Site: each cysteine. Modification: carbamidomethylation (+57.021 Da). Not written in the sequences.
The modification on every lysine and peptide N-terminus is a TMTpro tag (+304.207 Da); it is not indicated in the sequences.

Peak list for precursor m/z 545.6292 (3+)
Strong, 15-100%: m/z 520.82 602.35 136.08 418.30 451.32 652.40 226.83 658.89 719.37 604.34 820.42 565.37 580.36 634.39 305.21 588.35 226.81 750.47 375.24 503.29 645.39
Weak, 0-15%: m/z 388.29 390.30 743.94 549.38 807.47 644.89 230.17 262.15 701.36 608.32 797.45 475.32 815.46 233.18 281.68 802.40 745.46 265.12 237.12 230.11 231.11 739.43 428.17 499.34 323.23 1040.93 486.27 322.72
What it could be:
#1 LFSYTDTQISR, firm
Formula: C67[13C]7H116N16[15N]2O23
Theoretical neutral mass: 1633.8636 Da
Error: +1.3 ppm
Bonds covered: 9 of 10
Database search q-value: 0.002
Neutral mass: 1633.866 Da
Stretches of unproven order: S10-R11
Peaks accounted for: y2 262.15; y3 375.24; y4 503.29; y5 604.34; y6 719.37; y7 820.42; b1 418.30; b2 565.37; b3 652.40; b4 815.46; y4-17 486.27; y6-18 701.36; y7-18 802.40; b3-18 634.39; b4-18 797.45; a1 390.30; internal TQ 230.11; internal YT-28 237.12; internal YT 265.12; Imm-Y 136.08; intact tag 305.21

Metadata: The peptides come from proteins digested with trypsin. Run on Orbitrap Fusion Lumos.